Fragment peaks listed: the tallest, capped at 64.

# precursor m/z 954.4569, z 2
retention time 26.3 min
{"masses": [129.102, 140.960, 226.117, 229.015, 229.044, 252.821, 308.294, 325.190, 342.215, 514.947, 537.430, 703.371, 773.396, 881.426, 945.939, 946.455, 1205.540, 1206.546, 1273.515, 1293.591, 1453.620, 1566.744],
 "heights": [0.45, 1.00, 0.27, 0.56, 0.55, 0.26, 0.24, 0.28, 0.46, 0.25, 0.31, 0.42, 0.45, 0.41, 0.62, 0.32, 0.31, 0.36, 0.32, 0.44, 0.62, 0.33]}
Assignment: KNVLC(cam)SAC(cam)SGQGGKSGAVQ
Conf.: fairly high, 90%
Runners-up: none in contention
Elemental formula: C75H130N26O28S2
Intensity explained: 50%
Bonds covered: 7 of 18
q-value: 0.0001
Residues the ladder does not order: K1-V3, C8-Q11, G12-V18
Assignments: 945.939 -> p-NH3^2 | 1453.620 -> y_15 | 342.215 -> b_3 | 773.396 -> b_7 | 1293.591 -> y_14 | 703.371 -> y_8 | 881.426 -> b_18^2 | 1206.546 -> y_13 | 1205.540 -> b_11 | 325.190 -> b_3-NH3 | 226.117 -> b_2-NH3

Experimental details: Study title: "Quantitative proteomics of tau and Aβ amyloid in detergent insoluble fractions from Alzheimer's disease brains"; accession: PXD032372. Sample: Homo sapiens. Sample conditions: material: frontal cortex; clinical group: Alzheimer's disease. The digest was prepared with Lys-N. Precursors were fragmented using HCD; instrument: Orbitrap Eclipse.